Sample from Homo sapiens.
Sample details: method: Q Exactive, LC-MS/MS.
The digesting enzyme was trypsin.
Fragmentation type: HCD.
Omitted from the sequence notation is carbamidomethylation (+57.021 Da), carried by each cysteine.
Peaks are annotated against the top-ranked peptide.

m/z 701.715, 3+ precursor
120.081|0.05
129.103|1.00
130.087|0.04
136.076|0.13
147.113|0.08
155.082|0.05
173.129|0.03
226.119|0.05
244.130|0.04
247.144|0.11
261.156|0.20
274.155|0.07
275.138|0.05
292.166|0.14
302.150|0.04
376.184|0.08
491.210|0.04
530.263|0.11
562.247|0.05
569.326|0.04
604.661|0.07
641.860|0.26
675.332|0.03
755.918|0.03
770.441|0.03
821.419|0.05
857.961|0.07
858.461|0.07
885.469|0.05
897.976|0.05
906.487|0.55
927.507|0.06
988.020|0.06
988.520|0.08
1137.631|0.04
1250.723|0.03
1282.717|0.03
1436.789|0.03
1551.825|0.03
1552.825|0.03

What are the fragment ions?
120.081 imm(F) | 129.103 y1-H2O | 130.087 y1-NH3 | 136.076 imm(Y) | 147.113 y1 | 155.082 int(PG) | 244.130 y2-NH3 | 261.156 y2 | 274.155 b2-H2O | 275.138 b2-NH3 | 292.166 b2 | 302.150 int(PGF) | 376.184 y3 | 491.210 y4 | 530.263 int(PGFLD) | 562.247 y5 | 604.661 y17+++ | 641.860 y12++ | 675.332 y6 | 755.918 y14++ | 821.419 b7 | 857.961 y16++ | 858.461 y16++ iso1 | 885.469 y8 | 897.976 y17-NH3++ | 906.487 y17++ | 988.020 y18++ | 988.520 y18++ iso1 | 1282.717 y12

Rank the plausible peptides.
* KYPGFLDVRAAPLLADDNK - 0.99